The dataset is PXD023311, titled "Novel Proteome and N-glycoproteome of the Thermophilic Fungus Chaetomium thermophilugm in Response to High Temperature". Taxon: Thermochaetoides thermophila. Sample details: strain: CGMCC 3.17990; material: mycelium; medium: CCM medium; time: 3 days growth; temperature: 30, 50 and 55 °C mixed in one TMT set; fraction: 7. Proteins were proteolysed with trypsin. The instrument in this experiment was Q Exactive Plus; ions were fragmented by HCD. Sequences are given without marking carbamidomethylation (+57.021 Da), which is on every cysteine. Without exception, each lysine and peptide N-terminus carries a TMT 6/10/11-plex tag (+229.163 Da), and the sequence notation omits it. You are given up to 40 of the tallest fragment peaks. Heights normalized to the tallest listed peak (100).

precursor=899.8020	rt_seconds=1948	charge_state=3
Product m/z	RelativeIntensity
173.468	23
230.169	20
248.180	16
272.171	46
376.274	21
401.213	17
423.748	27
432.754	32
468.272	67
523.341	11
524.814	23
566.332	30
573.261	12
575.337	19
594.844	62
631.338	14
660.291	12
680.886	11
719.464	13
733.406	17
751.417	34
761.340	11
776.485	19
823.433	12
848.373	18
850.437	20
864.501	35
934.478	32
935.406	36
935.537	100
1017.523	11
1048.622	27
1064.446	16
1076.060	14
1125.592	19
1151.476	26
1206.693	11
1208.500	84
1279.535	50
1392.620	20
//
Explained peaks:
- 230.169: tag ion
- 272.171: y2
- 401.213: y3
- 573.261: y5
- 660.291: y6
- 733.406: b5-H2O
- 751.417: b5
- 761.340: y7
- 848.373: y8
- 864.501: b6
- 935.406: y9
- 935.537: b7
- 1048.622: b8
- 1064.446: y10
- 1151.476: y11
- 1206.693: b10
- 1208.500: y12
- 1279.535: y13
- 1392.620: y14
Proposed peptide: FATTTLALTGVLAGSESSTSGDEPR [90%]
PTMs: only the fixed ones
Chemical formula: C112[13C]4H190N29[15N]O43
Calculated monoisotopic mass: 2696.3708 Da
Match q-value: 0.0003
Taxon: Chaetomium thermophilum
Precursor neutral mass: 2696.384 Da
Stretches of unproven order: F1-T5, T9-G10, G21-D22, P24-R25